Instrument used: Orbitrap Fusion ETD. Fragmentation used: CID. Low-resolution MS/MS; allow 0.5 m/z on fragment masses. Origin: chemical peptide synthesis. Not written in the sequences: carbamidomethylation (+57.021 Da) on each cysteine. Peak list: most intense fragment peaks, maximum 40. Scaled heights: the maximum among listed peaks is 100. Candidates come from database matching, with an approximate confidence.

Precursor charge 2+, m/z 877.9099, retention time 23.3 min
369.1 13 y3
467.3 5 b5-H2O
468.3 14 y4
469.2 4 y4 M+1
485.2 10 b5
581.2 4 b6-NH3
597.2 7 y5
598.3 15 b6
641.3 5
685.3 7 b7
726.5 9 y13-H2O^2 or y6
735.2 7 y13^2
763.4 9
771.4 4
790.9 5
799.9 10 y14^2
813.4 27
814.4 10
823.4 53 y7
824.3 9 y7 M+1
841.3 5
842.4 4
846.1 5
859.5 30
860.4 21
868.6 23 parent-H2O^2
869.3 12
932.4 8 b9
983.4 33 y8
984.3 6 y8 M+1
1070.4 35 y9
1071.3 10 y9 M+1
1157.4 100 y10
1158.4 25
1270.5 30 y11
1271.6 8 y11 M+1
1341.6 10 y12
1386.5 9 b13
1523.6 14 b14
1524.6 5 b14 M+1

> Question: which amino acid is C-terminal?
Arginine, i.e. R.

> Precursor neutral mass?
Mass (neutral) 1753.805 Da, computed as (m/z − 1.00728) × 2.

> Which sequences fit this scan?
1) GVEQAISSCPEEVHGR 0.99

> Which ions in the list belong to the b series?
b5, b6, b7, b9, b13 and b14.

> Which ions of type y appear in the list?
y3, y4, y5, y7, y8, y9, y10, y11, y12, y13 and y14.

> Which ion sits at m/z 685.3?
The peak at m/z 685.3 is assigned to b7, which represents the first 7 residues (GVEQAIS), charge 1+.